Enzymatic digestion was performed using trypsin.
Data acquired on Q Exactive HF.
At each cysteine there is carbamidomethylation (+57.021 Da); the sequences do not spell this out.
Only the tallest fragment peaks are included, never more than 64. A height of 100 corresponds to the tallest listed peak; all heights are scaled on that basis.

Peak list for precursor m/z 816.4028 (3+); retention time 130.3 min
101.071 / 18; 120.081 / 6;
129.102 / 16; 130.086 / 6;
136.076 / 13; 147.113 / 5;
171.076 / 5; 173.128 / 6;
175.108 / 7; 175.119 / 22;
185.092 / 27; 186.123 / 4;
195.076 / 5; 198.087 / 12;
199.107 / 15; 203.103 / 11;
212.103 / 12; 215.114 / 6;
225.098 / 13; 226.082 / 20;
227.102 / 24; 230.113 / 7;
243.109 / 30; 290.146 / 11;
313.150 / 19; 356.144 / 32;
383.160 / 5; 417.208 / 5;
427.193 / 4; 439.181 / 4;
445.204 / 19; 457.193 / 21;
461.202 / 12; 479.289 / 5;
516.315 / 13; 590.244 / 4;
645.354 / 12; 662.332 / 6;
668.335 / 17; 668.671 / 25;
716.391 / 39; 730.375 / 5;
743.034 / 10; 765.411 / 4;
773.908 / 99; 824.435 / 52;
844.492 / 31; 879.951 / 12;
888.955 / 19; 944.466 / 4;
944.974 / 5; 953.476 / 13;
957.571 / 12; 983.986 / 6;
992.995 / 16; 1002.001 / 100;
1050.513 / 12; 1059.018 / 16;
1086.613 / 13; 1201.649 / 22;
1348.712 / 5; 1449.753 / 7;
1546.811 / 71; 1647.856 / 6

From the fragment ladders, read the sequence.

From precursor m/z 816.4028 and charge 3+, the neutral mass comes to 2446.187 Da.

From the C-terminus, the y series, with water plus one proton (19.018) as its origin:
y1 175.119: +156.101 = R
y2 290.146: +115.027 = D
y4 516.315: +226.169 = a gap consistent with L/I + L/I
y5 645.354: +129.039 = E
y6 716.391: +71.037 = A
y7 844.492: +128.101 = K
y8 957.571: +113.079 = L/I
y9 1086.613: +129.042 = E
y10 1201.649: +115.036 = D
y11 1348.712: +147.063 = F
y12 1449.753: +101.041 = T
y13 1546.811: +97.058 = P
y14 1647.856: +101.045 = T
What is left from the last y ion to MH+: 799.34 = a gap that this step does not resolve

The b series goes from the N-terminus, and its starting value is a proton (1.007):
b2 203.103: +202.096 = a gap that fits A + M, or T + T (order open)
b4 445.204: +242.101 = a gap that fits N + Q (order open)

The complement of y 1647.856 lies 355.14 from b 445.204: a gap that this step does not resolve

So far the sequence reads [202.096][242.101][355.14]TPTFDELKAE[226.169]DR, with masses in place of the unread parts. Each L may be isoleucine.

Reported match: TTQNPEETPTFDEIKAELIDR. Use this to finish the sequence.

202.096: TT, 202.095 by calculation
242.101: QN, 242.102 by calculation
355.14: PEE, 355.138 by calculation
226.169: LI, 226.168 by calculation
The peptide's calculated mass is 2446.186 Da.

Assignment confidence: 99%
Interpreted peaks: 175.119 is y1, 290.146 is y2, 516.315 is y4, 645.354 is y5, 716.391 is y6, 844.492 is y7, 957.571 is y8, 479.289 is y8++, 1086.613 is y9, 1201.649 is y10, 1348.712 is y11, 1449.753 is y12, 1546.811 is y13, 773.908 is y13++, 1647.856 is y14, 824.435 is y14++, 888.955 is y15++, 953.476 is y16++, 1002.001 is y17++, 1059.018 is y18++, 203.103 is b2, 445.204 is b4, 879.951 is y15-H2O++, 944.466 is y16-H2O++, 992.995 is y17-H2O++, 1050.513 is y18-NH3++, 185.092 is b2-H2O, 313.150 is b3-H2O, 427.193 is b4-H2O, 175.108 is a2, 417.208 is a4, 199.107 is int TP, 212.103 is int NP, 215.114 is int QN-CO, 227.102 is int PE, 230.113 is int TQ, 243.109 is int QN, 356.144 is int PEE, 457.193 is int PEET, 461.202 is int PTFD, 590.244 is int PTFDE, 101.071 is Imm-Q, 120.081 is Imm-F, 944.974 is y16-H2O++ isotope